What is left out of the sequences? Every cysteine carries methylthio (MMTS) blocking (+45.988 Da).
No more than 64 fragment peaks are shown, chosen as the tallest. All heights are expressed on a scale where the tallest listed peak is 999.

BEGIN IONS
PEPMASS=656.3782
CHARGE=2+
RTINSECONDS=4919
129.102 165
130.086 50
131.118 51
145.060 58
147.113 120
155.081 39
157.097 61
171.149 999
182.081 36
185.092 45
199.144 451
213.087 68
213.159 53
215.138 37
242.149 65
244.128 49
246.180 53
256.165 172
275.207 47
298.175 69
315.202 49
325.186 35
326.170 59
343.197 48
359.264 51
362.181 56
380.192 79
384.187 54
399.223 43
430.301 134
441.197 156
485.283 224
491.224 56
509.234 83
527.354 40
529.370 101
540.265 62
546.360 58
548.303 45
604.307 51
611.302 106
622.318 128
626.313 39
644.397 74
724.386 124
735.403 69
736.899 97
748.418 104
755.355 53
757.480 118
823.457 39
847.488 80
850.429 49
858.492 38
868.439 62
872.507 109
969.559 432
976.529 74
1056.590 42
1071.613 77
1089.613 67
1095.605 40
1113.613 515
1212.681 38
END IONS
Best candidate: VVGSPDLDVALVK
Certainty: secure, 99%
Formula: C59H102N14O19; Share of listed intensity explained: 72%; Bonds covered: 12 of 12
Labelled peaks: 171.149 [a2]; 1113.613 [y11]; 199.144 [b2]; 969.559 [y9]; 485.283 [y9^2]; 256.165 [b3]; 129.102 [y1-18]; 441.197 [int(PDLD)]; 430.301 [y4]; 147.113 [y1]; 757.480 [y7]; 872.507 [y8]; 611.302 [int(PDLDVA)]; 529.370 [y5]; 644.397 [y6]; 213.087 [int(PD)]; 540.265 [int(PDLDV)]; 157.097 [int(VG)]; 326.170 [int(PDL)]; 145.060 [int(GS)]; 213.159 [int(LV)]; 246.180 [y2]; 359.264 [y3]; 130.086 [y1-17]; 244.128 [int(VGS)]; 315.202 [a4]; 343.197 [b4]; 548.303 [y11-18^2]; 185.092 [int(SP)]; 399.223 [int(LDVA)]; 1056.590 [y10]; 1095.605 [y11-18]; 1212.681 [y12]; 325.186 [b4-18]
Likely co-fragmented peptide: ELHELLTNNSPGTQLEVSDGTLKK/4 at m/z 656.59, with 275.207 [y2]; 380.192 [b3]; 509.234 [b4]; 546.360 [y5]; 622.318 [b5]; 735.403 [b6]; 748.418 [y7]; 847.488 [y8]; 976.529 [y9]; 1089.613 [y10]

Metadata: Sample species: Marchantia polymorpha. Digested with trypsin. The mass spectrometer used was Orbitrap Exploris 480, with HCD as the fragmentation method.